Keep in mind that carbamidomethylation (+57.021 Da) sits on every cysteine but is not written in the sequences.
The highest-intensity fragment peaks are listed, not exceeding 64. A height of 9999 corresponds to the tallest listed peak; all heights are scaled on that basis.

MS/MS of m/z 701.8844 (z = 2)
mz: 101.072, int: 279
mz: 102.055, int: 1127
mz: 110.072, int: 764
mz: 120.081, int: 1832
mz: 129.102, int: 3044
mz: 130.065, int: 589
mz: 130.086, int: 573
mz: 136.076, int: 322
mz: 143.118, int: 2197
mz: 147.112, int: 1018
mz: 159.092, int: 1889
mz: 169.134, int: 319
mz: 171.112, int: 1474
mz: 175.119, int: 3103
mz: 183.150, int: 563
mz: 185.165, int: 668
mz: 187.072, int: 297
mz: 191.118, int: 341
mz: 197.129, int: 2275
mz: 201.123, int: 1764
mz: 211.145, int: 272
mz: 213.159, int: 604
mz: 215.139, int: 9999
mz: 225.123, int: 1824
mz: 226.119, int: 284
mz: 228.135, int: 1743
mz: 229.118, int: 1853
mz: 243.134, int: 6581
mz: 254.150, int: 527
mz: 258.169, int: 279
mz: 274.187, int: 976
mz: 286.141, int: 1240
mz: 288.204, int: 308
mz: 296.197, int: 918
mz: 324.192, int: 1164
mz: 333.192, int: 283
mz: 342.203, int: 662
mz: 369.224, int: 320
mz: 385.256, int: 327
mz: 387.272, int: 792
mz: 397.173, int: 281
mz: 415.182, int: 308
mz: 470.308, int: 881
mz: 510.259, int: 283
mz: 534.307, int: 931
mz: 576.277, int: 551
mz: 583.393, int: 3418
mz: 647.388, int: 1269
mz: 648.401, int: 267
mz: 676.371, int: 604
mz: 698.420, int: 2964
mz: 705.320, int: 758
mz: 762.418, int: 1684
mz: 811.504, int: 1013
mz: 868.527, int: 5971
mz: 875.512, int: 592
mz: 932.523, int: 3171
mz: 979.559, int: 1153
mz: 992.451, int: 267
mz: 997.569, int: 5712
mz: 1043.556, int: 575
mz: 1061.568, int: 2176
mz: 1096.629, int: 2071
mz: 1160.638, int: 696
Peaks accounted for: 215.14 a_2 | 243.13 b_2 | 868.53 y_8-CH4SO | 997.57 y_9-CH4SO | 583.39 y_5-CH4SO | 932.52 y_8 | 175.12 y_1 | 698.42 y_6-CH4SO | 143.12 internal-GL-CO | 1061.57 y_9 | 1096.63 y_10-CH4SO | 229.12 internal-VE | 225.12 b_2-H2O | 201.12 internal-VE-CO | 762.42 y_6 | 171.11 internal-GL | 647.39 y_5 | 286.14 internal-VEG | 324.19 b_3-H2O | 102.06 a_1 | 811.50 y_7-CH4SO | 274.19 y_2 | 534.31 y_4 | 470.31 y_4-CH4SO | 387.27 y_3 | 1160.64 y_10 | 185.17 internal-LV-CO | 342.20 b_3 | 213.16 internal-LV | 1043.56 y_9-H2O | 415.18 internal-EGLD | 187.07 internal-EG | 510.26 b_5-H2O
Candidates, best first:
1. ELVEGLDIM[Oxidation]IVR | 99%
PTMs: oxidation on M9; Molecular formula: C61H107N15O20S; Monoisotopic mass: 1401.7538 Da; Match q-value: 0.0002; Neutral mass: 1401.754 Da; Residues the ladder does not order: E1-L2, G5-L6

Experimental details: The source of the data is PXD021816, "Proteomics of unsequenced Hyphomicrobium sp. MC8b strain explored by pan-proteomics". The biological source of the sample is Hyphomicrobium sp. MC8b. Sample conditions: strain: MC8b; material: cells; medium: mineral minimal medium; time: exponential phase; genome: PRJEB40967. Digestion: trypsin. Mass spectrometer: Q Exactive HF.